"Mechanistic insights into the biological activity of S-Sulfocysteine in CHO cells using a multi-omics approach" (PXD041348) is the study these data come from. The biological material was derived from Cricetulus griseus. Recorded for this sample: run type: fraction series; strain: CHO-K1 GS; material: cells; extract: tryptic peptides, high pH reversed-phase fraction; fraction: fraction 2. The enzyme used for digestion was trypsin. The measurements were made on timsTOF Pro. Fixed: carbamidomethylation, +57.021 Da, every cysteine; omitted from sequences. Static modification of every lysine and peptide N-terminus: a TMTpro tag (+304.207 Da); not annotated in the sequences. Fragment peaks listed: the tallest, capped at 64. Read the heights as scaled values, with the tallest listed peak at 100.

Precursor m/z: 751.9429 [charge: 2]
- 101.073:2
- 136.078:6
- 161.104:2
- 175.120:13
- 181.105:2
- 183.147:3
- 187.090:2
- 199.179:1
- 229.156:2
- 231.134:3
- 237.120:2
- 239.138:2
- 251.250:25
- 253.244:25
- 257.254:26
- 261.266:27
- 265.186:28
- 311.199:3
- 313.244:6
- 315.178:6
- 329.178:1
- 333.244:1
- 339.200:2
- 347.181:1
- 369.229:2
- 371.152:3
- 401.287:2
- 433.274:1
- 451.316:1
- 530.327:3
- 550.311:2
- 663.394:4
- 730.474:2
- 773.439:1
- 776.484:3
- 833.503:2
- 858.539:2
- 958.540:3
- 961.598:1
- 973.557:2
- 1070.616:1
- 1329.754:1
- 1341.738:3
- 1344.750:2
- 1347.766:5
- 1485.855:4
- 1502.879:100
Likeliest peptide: QIALQDELLR (prob. 90%)
PTMs: only the fixed ones
Precursor error: -5.1 ppm
Share of listed intensity explained: 37%
Bond coverage: 6 of 9
Peak annotations:
- 101.073:2 "n/a"
- 136.078:6 "n/a"
- 161.104:2 "n/a"
- 175.120:13 "y1+"
- 181.105:2 "n/a"
- 183.147:3 "n/a"
- 187.090:2 "n/a"
- 199.179:1 "n/a"
- 229.156:2 "n/a"
- 231.134:3 "n/a"
- 237.120:2 "n/a"
- 239.138:2 "n/a"
- 251.250:25 "n/a"
- 253.244:25 "n/a"
- 257.254:26 "n/a"
- 261.266:27 "n/a"
- 265.186:28 "n/a"
- 311.199:3 "n/a"
- 313.244:6 "n/a"
- 315.178:6 "n/a"
- 329.178:1 "n/a"
- 333.244:1 "n/a"
- 339.200:2 "n/a"
- 347.181:1 "n/a"
- 369.229:2 "n/a"
- 371.152:3 "n/a"
- 401.287:2 "y3+"
- 433.274:1 "b1+"
- 451.316:1 "n/a"
- 530.327:3 "y4+"
- 550.311:2 "n/a"
- 663.394:4 "n/a"
- 730.474:2 "b4+"
- 773.439:1 "n/a"
- 776.484:3 "n/a"
- 833.503:2 "n/a"
- 858.539:2 "b5+"
- 958.540:3 "n/a"
- 961.598:1 "n/a"
- 973.557:2 "b6+"
- 1070.616:1 "y9+"
- 1329.754:1 "n/a"
- 1341.738:3 "n/a"
- 1344.750:2 "n/a"
- 1347.766:5 "n/a"
- 1485.855:4 "n/a"
- 1502.879:100 "p+"